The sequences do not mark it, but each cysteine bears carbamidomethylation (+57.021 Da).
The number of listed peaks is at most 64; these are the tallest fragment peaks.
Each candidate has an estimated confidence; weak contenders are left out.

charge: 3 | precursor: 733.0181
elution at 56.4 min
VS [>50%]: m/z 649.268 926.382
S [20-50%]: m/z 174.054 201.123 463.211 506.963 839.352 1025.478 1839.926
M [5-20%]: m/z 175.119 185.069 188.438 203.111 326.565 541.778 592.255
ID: FKDTYFVTGIVSW(+3.99)GEGCAR 40%; else something unlisted 60%
Neutral mass: 2196.032 Da
Explained peaks:
- y1, 175.119
- int(VT), 201.123
- y4, 463.211
- y5, 592.255
- y6, 649.268
- y7, 839.352
- y8, 926.382
- y18^2+, 1025.478

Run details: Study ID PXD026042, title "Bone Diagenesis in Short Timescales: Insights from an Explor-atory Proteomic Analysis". Sample: Rattus rattus. Sample details: material: limb bone; extract: acid-insoluble guanidine hydrochloride extract. Cleaved with trypsin. Note that the instrument was Q Exactive HF.